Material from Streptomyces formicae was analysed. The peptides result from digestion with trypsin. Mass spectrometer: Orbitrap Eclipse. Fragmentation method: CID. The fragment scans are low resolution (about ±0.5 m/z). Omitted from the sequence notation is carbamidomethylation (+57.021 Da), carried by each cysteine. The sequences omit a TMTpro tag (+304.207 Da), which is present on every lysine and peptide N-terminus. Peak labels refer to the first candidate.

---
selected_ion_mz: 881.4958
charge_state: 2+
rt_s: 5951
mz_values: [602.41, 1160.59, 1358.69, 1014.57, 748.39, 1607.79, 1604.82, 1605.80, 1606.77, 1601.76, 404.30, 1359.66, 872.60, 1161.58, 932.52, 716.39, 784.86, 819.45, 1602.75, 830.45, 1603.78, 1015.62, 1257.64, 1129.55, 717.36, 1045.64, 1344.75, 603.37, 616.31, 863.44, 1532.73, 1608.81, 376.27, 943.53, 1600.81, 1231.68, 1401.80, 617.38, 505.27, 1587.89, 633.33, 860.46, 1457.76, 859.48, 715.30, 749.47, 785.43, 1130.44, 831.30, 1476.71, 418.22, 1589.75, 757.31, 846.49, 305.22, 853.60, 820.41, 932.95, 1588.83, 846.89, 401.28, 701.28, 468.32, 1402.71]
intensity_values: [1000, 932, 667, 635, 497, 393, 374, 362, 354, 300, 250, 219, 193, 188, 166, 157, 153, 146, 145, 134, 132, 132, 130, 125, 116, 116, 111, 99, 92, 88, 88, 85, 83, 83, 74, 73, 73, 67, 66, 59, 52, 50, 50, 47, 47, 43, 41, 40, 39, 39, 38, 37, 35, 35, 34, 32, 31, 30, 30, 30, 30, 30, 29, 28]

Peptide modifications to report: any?
No, none to report.

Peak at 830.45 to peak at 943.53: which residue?
The spacing of 113.08 matches leucine or isoleucine (L/I), whose residue mass is 113.08.

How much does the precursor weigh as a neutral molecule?
M = (m/z − 1.00728) × 2 = 1760.977 Da.

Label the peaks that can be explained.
{"a1": 376.27, "y3-NH3": 401.28, "b1": 404.30, "y3": 418.22, "b2": 505.27, "y5": 602.41, "y5 isotope": 603.37, "b3-NH3": 616.31, "b3": 633.33, "y6": 717.36, "b4": 748.39, "b4 isotope": 749.47, "b5": 819.45, "b5 isotope": 820.41, "y7": 830.45, "y7 isotope": 831.30, "parent-H2O++": 872.60, "b6": 932.52, "y8": 943.53, "y9": 1014.57, "y9 isotope": 1015.62, "b7": 1045.64, "y10": 1129.55, "y10 isotope": 1130.44, "b8": 1160.59, "b8 isotope": 1161.58, "b9": 1231.68, "y11": 1257.64, "b10": 1344.75, "y12": 1358.69, "y12 isotope": 1359.66, "b11": 1401.80, "b11 isotope": 1402.71, "b12": 1587.89, "b12 isotope": 1588.83}

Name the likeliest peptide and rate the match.
VTQDAILDALGWR
ID confidence: 99%

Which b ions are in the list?
b1, b2, b3, b4, b5, b6, b7, b8, b9, b10, b11 and b12.